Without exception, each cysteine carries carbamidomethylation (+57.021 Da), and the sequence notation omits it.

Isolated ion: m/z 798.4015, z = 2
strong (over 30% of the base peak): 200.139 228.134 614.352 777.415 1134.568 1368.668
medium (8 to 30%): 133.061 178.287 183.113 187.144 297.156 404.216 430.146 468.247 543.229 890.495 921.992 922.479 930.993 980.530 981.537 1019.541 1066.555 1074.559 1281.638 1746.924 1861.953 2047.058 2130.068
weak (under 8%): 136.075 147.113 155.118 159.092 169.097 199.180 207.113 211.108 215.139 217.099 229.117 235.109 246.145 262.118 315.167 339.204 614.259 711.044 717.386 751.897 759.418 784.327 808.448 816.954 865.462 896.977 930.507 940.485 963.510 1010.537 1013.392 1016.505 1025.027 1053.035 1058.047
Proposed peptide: NLSFDELYPLGAEK
ID confidence: 99%
Mods: none; Molecular formula: C73H110N16O24; Calculated mass: 1594.7879 Da; Precursor mass error: +0.3 ppm; Matched intensity: 56%; Bonds covered: 9 of 13; Protein match: Protein ELYS (Ahctf1, Q8CJF7); Residues: 1539-1552; Organism: Mus musculus; Order not shown by the fragments: N1-L2, P9-L10, G11-E13
Assignments: 136.075 immonium Y; 147.113 y1; 200.139 a2; 207.113 internal SF-CO; 211.108 b2-NH3; 217.099 internal SF-H2O; 228.134 b2; 235.109 internal SF; 297.156 b3-H2O; 315.167 b3; 339.204 internal PLGA; 404.216 y4; 468.247 internal PLGAE; 614.352 y6; 777.415 y7; 890.495 y8; 1019.541 y9; 1134.568 y10; 1281.638 y11; 1368.668 y12

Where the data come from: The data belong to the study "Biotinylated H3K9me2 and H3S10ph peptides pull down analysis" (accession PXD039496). Organism of origin: Mus musculus. The sample: strain: EGFP-SSC cell line; material: spermatogonial stem cell lysate; treatment: H3S10ph peptide bait; time: 48 h differentiation co-culture; extract: biotin-streptavidin peptide pull-down, on-bead digest. The digesting enzyme was trypsin. The instrument was Orbitrap Fusion Lumos. The peak lists were processed by MaxQuant, which moves fragments of known charge to their 1+ m/z.